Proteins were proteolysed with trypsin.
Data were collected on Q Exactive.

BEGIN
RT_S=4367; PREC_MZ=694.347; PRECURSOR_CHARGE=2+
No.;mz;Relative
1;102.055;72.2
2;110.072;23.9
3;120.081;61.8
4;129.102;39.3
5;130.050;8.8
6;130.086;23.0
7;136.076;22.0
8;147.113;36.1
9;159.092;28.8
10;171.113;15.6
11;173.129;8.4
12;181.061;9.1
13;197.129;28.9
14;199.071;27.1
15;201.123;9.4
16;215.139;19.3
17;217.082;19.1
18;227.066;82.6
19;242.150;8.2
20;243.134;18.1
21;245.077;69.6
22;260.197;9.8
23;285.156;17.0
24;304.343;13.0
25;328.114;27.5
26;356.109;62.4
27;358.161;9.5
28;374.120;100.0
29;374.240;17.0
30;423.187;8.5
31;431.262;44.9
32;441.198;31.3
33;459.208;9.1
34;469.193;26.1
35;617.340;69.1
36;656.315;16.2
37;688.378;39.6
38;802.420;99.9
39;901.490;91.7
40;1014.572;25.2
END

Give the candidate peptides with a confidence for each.
EDEIVNAWGNLK, probability 99%

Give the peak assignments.
y1 +K = 147.113, y2 +L = 260.197, y3 +N = 374.240, y4 +G = 431.262, y5 +W = 617.340, y6 +A = 688.378, y7 +N = 802.420, y8 +V = 901.490, y9 +I = 1014.572, b2 +ED = 245.077, b3 +E = 374.120, y1-H2O = 129.102, y1-NH3 = 130.086, b2-H2O = 227.066, b3-H2O = 356.109, b4-H2O = 469.193, a1 = 102.055, a2 = 217.082, internal EI-CO = 215.139, internal EI = 243.134, internal VNA = 285.156, internal DEI = 358.161, imm(W) = 159.092

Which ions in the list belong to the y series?
y1, y2, y3, y4, y5, y6, y7, y8 and y9.

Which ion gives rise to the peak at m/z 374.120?
The ion at m/z 374.120 is b3, corresponding to the first 3 residues (EDE), charge 1+.